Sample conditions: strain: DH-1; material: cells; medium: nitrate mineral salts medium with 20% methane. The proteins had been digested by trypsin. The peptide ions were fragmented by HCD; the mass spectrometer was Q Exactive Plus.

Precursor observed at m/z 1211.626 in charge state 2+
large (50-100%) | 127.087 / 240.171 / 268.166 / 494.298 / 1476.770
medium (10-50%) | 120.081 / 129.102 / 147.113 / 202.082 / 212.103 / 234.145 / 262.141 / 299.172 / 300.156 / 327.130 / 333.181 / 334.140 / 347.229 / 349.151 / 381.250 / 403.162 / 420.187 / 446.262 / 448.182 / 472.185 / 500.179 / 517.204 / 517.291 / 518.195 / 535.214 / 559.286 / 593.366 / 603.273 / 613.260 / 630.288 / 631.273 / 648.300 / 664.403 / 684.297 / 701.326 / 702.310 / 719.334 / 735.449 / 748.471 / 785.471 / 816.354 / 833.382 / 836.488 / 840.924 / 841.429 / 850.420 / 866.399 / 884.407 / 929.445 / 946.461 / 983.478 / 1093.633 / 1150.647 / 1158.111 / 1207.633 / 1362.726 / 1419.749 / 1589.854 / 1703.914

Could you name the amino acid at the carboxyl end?
It is lysine (K).

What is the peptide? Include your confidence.
SNFADLANIGGPDGGSITAAVFLSK
Estimated confidence: 0.90

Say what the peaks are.
- 120.08: imm F
- 129.10: y1-H2O
- 147.11: y1
- 202.08: b2
- 212.10: int GGP
- 234.15: y2
- 299.17: int LAN
- 300.16: int ADL
- 327.13: int GGPD
- 334.14: int FAD
- 347.23: y3
- 349.15: b3
- 403.16: b4-NH3
- 420.19: b4
- 448.18: int NFAD
- 494.30: y4
- 517.20: b5-H2O
- 535.21: b5
- 593.37: y5
- 630.29: b6-H2O
- 631.27: b6-NH3
- 648.30: b6
- 664.40: y6
- 701.33: b7-H2O
- 702.31: b7-NH3
- 719.33: b7
- 816.35: b8-NH3
- 833.38: b8
- 836.49: y8
- 929.45: b9-NH3
- 946.46: b9
- 1093.63: y11
- 1150.65: y12
- 1362.73: y14
- 1419.75: y15
- 1476.77: y16
- 1589.85: y17

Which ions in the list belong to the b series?
b2, b3, b4, b5, b6, b7, b8 and b9.

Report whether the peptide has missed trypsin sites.
No missed sites.

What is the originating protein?
Probable cytosol aminopeptidase (pepA, A0ABY2CKS3, Methylomonas methanica), residues 427 to 451 (other genes whose proteins hold it: 2).